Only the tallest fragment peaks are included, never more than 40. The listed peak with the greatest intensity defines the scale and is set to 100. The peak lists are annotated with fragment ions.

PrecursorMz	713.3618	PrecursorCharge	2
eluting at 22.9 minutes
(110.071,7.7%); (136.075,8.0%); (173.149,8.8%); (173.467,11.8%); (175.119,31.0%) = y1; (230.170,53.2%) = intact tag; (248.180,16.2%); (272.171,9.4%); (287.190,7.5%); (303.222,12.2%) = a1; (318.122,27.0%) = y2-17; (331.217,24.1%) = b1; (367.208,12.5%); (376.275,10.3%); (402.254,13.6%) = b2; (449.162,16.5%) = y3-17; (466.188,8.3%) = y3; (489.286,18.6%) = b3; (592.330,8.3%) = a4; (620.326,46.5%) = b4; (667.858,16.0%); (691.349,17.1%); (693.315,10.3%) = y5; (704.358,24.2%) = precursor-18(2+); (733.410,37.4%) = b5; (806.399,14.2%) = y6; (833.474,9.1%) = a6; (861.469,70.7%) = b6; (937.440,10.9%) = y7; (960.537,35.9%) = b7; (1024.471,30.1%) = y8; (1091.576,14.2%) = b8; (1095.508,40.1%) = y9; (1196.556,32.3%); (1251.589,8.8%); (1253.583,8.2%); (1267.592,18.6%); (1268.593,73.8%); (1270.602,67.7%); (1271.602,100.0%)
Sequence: [TMT6plex]-TASMLQVMC[Carbamidomethyl]R
Confidence in the match: 0.99
PTMs: a TMT 6/10/11-plex tag on the N-terminus and carbamidomethylation on C9; Molecular formula: C55[13C]4H105N16[15N]O17S3; Calculated monoisotopic mass: 1424.7141 Da; Precursor error: -3.5 ppm; Intensity explained: 56%; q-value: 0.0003; Source protein: Mitochondrial-processing peptidase subunit alpha (CTHT_0026780, G0S6M9); Position in protein: 431-440; Taxon: Chaetomium thermophilum; Order not shown by the fragments: none

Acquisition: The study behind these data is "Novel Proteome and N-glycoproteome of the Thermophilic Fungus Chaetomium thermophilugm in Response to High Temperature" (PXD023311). The sample under study is from Thermochaetoides thermophila. The sample: strain: CGMCC 3.17990; material: mycelium; medium: CCM medium; time: 3 days growth; temperature: 30, 50 and 55 °C mixed in one TMT set; fraction: 13. Proteins were digested with trypsin. Precursors were fragmented using HCD; instrument: Q Exactive Plus.